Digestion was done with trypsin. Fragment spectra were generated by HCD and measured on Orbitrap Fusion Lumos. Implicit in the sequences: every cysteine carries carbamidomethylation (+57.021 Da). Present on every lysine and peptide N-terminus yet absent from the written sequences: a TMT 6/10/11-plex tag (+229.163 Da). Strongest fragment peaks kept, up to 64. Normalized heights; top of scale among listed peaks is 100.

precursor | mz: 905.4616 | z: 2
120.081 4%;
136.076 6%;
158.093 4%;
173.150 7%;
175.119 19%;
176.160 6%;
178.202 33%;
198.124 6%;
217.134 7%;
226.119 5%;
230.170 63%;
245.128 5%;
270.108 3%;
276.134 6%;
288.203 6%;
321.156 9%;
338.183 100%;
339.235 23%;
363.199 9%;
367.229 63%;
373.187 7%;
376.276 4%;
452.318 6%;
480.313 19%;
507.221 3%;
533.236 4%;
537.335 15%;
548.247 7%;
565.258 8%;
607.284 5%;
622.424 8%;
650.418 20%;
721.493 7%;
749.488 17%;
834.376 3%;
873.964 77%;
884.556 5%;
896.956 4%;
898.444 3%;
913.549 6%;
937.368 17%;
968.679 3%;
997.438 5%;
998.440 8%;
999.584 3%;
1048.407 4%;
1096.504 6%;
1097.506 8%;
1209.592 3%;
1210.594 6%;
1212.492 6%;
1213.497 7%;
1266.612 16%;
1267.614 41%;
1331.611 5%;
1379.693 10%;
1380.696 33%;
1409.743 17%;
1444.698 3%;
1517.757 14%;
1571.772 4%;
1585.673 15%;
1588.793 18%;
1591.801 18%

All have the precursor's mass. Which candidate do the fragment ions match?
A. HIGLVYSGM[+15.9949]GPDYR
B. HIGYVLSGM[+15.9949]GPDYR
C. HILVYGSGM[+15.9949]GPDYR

HIGLVYSGM[+15.9949]GPDYR, listed as A. The b and y ions that match come to 9 for A, 7 for B and 6 for C.

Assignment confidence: 0.99
Marked peaks:
- y2, 338.183
- b1, 367.229
- intact tag, 230.170
- a1, 339.235
- b4, 650.418
- b2, 480.313
- y1, 175.119
- b5, 749.488
- y12-CH4SO, 1266.612
- b3, 537.335
- y13-CH4SO, 1379.693
- y2-NH3, 321.156
- a4, 622.424
- a5, 721.493
- a2, 452.318
- Y immonium, 136.076
- y10-CH4SO, 1096.504
- y9-CH4SO, 997.438
- y5, 607.284
- y1-NH3, 158.093
- precursor-NH3^2+, 896.956
- y4-NH3, 533.236
- y11-CH4SO, 1209.592
- int(GPD), 270.108
- b7, 999.584
- y8-CH4SO, 834.376